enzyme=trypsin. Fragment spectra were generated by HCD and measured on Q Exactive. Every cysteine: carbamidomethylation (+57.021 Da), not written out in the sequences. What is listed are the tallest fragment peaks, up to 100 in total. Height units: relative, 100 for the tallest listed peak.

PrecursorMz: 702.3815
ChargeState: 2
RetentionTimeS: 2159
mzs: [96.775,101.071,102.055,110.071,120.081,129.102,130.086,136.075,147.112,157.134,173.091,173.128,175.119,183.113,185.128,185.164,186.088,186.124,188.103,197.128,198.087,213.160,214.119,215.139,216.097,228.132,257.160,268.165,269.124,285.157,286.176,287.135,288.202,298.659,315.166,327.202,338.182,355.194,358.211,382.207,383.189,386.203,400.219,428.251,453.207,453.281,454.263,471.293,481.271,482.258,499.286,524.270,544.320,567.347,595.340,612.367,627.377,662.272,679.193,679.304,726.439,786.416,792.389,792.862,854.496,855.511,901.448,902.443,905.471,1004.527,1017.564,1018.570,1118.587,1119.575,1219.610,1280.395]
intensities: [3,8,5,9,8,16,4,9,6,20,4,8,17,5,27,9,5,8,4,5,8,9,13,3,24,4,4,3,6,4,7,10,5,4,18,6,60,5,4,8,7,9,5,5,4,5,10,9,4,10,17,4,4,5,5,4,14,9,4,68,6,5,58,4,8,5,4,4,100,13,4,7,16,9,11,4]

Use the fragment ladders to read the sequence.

Charge 2+ and m/z 702.3815 put the neutral mass of the precursor at 1402.748 Da.

y ladder from the C-terminus, baseline water + proton = 19.018:
y1 175.119: +156.101 = R
y2 338.182: +163.063 = Y
y3 453.207: +115.025 = D
y5 679.304: +226.097 = perhaps E + P (order unknown)
y6 792.389: +113.085 = L/I
y7 905.471: +113.082 = L/I
y9 1118.587: +213.116 = perhaps G + R, or N + V (order unknown)
Between the last y ion and the whole peptide (MH+): 285.17 = a gap (residues unknown)

Beginning at a proton (1.007), read the b ions from the N-terminus:
b2 185.128: +184.121 = perhaps A + L/I (order unknown)
b3 286.176: +101.048 = T
b4 400.219: +114.043 = N
b5 499.286: +99.067 = V
b6 612.367: +113.081 = L/I

That gives (184.121 Da)TNVLL(226.097 Da)DYR; these steps do not settle the rest. Each L may be isoleucine.

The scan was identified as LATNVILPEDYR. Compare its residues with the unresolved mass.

184.121 Da is LA, whose residues add up to 184.121.
226.097 Da is PE, whose residues add up to 226.095.
Its calculated mass is 1402.746 Da, and the precursor gives 1402.748.

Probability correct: 0.99
Peak assignments:
mz,ion
102.055,E immonium
136.075,Y immonium
157.134,a(2)
173.091,internal AT
175.119,y(1)
185.128,b(2)
185.164,internal VI-28
186.124,internal NV-28
188.103,internal TN-28
198.087,internal TN-18
213.160,internal VI
214.119,internal NV
216.097,internal TN
268.165,b(3)-18
269.124,internal ATN-18
286.176,b(3)
287.135,internal ATN
315.166,internal TNV
327.202,internal NVI
338.182,y(2)
382.207,b(4)-18
383.189,b(4)-17
386.203,internal ATNV
400.219,b(4)
428.251,internal TNVI
453.207,y(3)
471.293,a(5)
481.271,b(5)-18
482.258,b(5)-17
499.286,b(5)
595.340,b(6)-17
612.367,b(6)
662.272,y(5)-17
679.304,y(5)
792.389,y(6)
905.471,y(7)
1118.587,y(9)